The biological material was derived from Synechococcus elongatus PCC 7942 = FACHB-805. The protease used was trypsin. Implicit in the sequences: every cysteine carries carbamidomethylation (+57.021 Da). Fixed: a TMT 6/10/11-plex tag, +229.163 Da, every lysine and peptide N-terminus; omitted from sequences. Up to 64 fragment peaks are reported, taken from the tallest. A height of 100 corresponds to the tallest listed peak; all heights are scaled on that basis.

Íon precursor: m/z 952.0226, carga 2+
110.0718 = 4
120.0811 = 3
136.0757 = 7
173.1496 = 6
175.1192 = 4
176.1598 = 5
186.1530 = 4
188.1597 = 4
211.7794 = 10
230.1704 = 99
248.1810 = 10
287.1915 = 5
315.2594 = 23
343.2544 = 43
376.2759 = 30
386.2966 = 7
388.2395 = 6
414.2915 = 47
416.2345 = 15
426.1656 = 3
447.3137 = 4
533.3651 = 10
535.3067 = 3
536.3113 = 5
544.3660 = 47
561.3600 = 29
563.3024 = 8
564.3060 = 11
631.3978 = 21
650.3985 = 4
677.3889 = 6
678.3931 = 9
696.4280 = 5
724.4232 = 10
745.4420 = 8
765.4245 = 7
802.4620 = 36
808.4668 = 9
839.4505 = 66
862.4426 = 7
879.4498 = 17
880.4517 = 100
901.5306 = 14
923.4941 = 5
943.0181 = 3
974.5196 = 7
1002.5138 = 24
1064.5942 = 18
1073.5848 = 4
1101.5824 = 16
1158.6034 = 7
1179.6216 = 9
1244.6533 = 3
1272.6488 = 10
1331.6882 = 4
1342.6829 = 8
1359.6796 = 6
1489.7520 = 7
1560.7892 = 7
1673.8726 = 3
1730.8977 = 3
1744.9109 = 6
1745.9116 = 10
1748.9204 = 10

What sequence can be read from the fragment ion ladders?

The precursor's neutral mass is 1902.031 Da, given m/z 952.0226 and charge 2+.

y series, reading in from the C-terminus, initial value water plus a proton (19.018):
y1 376.2759: +357.2581 = K(+229.16)
y2 447.3137: +71.0378 = A
y3 544.3660: +97.0523 = P
y4 631.3978: +87.0318 = S
y5 745.4420: +114.0442 = N
y6 802.4620: +57.0200 = G
y7 901.5306: +99.0686 = V
y8 1064.5942: +163.0636 = Y
y9 1179.6216: +115.0274 = D
y10 1342.6829: +163.0613 = Y
y11 1489.7520: +147.0691 = F
y12 1560.7892: +71.0372 = A
From the last y ion to the intact peptide (MH+): 342.25 = L/I with the terminal +229.16

For the b series, read from the N-terminus and start from a proton (1.007):
b1 343.2544: +342.2471 = L/I with the terminal +229.16
b2 414.2915: +71.0371 = A
b3 561.3600: +147.0685 = F
b4 724.4232: +163.0632 = Y
b5 839.4505: +115.0273 = D
b6 1002.5138: +163.0633 = Y
b7 1101.5824: +99.0686 = V
b8 1158.6034: +57.0210 = G
b9 1272.6488: +114.0454 = N
b10 1359.6796: +87.0308 = S
Step from the last b ion to MH+ less water: 525.35 = a gap of unknown composition

The peptide assignment is LAFYDYVGNSPAK, for which the calculated mass is 1902.029 Da. These steps cannot tell L from I.

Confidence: high
Peaks accounted for: [(120.0811, "imm(F)"), (136.0757, "imm(Y)"), (230.1704, "intact tag"), (315.2594, "a1"), (343.2544, "b1"), (376.2759, "y1"), (386.2966, "a2"), (414.2915, "b2"), (426.1656, "internal-FYD"), (447.3137, "y2"), (533.3651, "a3"), (544.3660, "y3"), (561.3600, "b3"), (631.3978, "y4"), (696.4280, "a4"), (724.4232, "b4"), (745.4420, "y5"), (802.4620, "y6"), (839.4505, "b5"), (901.5306, "y7"), (943.0181, "precursor-H2O(2+)"), (974.5196, "a6"), (1002.5138, "b6"), (1064.5942, "y8"), (1073.5848, "a7"), (1101.5824, "b7"), (1158.6034, "b8"), (1179.6216, "y9"), (1244.6533, "a9"), (1272.6488, "b9"), (1331.6882, "a10"), (1342.6829, "y10"), (1359.6796, "b10"), (1489.7520, "y11"), (1560.7892, "y12")]